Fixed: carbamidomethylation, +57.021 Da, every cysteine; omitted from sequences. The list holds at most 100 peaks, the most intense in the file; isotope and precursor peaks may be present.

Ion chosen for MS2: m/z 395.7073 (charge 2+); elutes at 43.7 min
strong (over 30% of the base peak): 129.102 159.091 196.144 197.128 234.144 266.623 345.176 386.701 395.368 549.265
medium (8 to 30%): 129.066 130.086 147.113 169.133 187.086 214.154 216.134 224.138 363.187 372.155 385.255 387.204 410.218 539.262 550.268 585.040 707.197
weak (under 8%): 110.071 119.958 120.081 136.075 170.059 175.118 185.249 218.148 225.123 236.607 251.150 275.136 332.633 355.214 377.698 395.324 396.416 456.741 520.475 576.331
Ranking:
1) QIWESK 98%
Mass error: -2.6 ppm; Share of listed intensity explained: 63%; Bonds covered: 4 of 5; From protein: Golgin subfamily B member 1 (GOLGB1, Q14789); Location: 2262-2267; Species: Homo sapiens; Order not fixed by the main ion series: Q1-I2
Peak identities: 386.70 p-H2O++ | 234.14 y2 | 549.27 y4 | 159.09 immonium W | 129.10 y1-H2O | 345.18 y3-H2O | 266.62 y4-NH3++ | 147.11 y1 | 539.26 b4-H2O | 224.14 b2-H2O | 387.20 p-H2O++ isotope | 214.15 a2 | 130.09 y1-NH3 | 363.19 y3 | 550.27 y4 isotope | 410.22 b3-H2O | 216.13 y2-H2O | 225.12 b2-NH3 | 275.14 y4++

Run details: The sample was prepared from Homo sapiens. Digested with trypsin. Fragmentation was done with HCD.